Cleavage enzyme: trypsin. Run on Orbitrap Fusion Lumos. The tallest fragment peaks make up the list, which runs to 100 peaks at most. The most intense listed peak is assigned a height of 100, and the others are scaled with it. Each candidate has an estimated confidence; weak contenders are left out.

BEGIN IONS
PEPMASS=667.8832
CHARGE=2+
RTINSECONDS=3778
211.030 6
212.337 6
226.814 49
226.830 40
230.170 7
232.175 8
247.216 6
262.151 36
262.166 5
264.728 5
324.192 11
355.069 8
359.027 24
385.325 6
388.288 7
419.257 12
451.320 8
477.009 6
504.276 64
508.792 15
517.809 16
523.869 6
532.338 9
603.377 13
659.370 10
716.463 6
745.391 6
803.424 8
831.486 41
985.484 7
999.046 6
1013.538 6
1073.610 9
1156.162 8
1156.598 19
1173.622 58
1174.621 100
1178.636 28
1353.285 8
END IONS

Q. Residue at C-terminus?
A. Arginine (R).

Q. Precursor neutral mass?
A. 1333.752 Da [(m/z − 1.00728) × 2].

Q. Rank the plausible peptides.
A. [TMTpro]-NLALN[Deamidated]IESR
P(correct): 0.99
Alternative assignments: -

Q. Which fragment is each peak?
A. y2 (262.151); b1 (419.257); y4 (504.276); b2 (532.338); b3 (603.377); prec-NH3++ (659.370); b4 (716.463); y7 (803.424); b5 (831.486); b7 (1073.610)

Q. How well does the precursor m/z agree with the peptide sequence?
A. Calculated m/z: 667.8836; error: -0.6 ppm.

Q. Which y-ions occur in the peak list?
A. y2, y4 and y7.

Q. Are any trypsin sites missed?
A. No missed sites.

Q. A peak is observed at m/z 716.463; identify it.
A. The m/z 716.463 peak is b4, meaning the first 4 residues (NLAL), charge 1+.